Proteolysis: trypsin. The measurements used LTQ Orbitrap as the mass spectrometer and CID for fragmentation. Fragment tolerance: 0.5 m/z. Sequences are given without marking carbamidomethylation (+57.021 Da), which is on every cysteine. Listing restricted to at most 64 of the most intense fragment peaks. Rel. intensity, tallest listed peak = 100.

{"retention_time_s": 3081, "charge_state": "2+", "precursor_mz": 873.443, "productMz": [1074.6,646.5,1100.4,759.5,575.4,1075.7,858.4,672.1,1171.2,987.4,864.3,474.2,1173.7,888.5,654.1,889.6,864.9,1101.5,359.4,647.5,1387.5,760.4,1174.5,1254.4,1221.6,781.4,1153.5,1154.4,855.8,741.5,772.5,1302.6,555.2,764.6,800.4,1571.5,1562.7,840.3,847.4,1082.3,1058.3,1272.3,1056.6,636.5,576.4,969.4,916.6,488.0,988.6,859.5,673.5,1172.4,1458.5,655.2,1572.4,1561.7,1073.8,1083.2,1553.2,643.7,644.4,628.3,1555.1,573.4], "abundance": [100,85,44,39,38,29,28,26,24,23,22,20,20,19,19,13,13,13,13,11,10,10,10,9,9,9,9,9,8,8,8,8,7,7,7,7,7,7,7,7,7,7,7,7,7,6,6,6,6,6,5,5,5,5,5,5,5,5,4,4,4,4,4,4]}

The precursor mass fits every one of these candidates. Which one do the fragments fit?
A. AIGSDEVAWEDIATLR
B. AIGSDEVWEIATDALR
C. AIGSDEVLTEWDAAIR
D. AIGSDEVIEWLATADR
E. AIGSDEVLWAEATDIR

The answer is AIGSDEVWEIATDALR, option B.

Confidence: high
Interpreted peaks:
359.4	y3
474.2	y4
555.2	b6-H2O
573.4	b6
575.4	y5
576.4	y5 iso1
628.3	y6-H2O
644.4	a7
646.5	y6
647.5	y6 iso1
654.1	b7-H2O
655.2	b7-H2O iso1
672.1	b7
741.5	y7-H2O
759.5	y7
760.4	y7 iso1
781.4	y14++
840.3	b8-H2O
858.4	b8
859.5	b8 iso1
864.3	precursor-H2O++
888.5	y8
889.6	y8 iso1
969.4	b9-H2O
987.4	b9
988.6	b9 iso1
1056.6	y9-H2O
1074.6	y9
1075.7	y9 iso1
1100.4	b10
1101.5	b10 iso1
1153.5	b11-H2O
1173.7	y10
1174.5	y10 iso1
1302.6	y11
1387.5	b13
1561.7	y14